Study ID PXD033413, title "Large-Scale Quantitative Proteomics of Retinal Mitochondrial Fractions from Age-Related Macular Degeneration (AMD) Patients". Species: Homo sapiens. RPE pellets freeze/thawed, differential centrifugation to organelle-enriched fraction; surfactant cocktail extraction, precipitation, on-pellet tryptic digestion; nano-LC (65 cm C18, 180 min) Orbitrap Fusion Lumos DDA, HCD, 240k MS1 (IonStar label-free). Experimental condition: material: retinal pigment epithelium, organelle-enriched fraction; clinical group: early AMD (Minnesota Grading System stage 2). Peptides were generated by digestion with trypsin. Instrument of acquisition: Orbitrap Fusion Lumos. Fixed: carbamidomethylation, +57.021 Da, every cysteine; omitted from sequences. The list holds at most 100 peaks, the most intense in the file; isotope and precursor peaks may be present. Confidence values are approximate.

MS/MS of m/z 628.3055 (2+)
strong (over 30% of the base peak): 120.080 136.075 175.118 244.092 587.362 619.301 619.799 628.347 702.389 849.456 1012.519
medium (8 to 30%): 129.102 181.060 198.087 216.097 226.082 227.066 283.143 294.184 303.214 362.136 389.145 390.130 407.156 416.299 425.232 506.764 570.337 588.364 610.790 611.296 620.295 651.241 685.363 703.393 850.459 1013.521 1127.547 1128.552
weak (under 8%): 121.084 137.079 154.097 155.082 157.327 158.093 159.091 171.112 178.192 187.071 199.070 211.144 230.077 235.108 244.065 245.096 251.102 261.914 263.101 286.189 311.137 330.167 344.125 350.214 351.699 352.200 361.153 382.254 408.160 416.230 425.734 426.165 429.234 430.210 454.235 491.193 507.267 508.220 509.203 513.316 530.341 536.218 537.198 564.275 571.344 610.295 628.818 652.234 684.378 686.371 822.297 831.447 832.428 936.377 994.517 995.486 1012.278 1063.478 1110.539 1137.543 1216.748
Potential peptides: {"QDYFDGNLKR": "near certain, 99%"}
PTMs: none | Formula: C55H82N16O18 | Error: -2.3 ppm | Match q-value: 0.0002 | Organism: Homo sapiens | Order not fixed by the main ion series: none
Marked peaks:
Imm-F	120.080
Imm-F M+1	121.084
Imm-Y	136.075
Imm-Y M+1	137.079
y1-NH3	158.093
y1	175.118
a2	216.097
b2-H2O	226.082
b2-NH3	227.066
FD-CO internal	235.108
b2	244.092
b2 M+1	245.096
FD internal	263.101
YF-CO internal	283.143
y2-NH3	286.189
y5^2	294.184
y2	303.214
YF internal	311.137
y6^2	351.699
y6^2 M+1	352.200
b3-H2O	389.145
b3-NH3	390.130
b3	407.156
b3 M+1	408.160
y7-H2O^2	416.230
y3	416.299
y7^2	425.232
y7^2 M+1	425.734
DYF internal	426.165
y8^2	506.764
y8^2 M+1	507.267
y4-NH3	513.316
y4	530.341
b4-H2O	536.218
b4-NH3	537.198
y9^2	564.275
y5-NH3	570.337
y5-NH3 M+1	571.344
y5	587.362
y5 M+1	588.364
p-H2O^2	619.301
p-NH3^2	619.799
p-NH3^2 M+1	620.295
b5-H2O	651.241
y6-H2O	684.378
y6-NH3	685.363
y6-NH3 M+1	686.371
y6	702.389
y6 M+1	703.393
b7-H2O	822.297
y7-H2O	831.447
y7-NH3	832.428
y7	849.456
y7 M+1	850.459
b8-NH3	936.377
y8-H2O	994.517
y8-NH3	995.486
y8	1012.519
y8 M+1	1013.521
b9-H2O	1063.478
y9	1127.547
y9 M+1	1128.552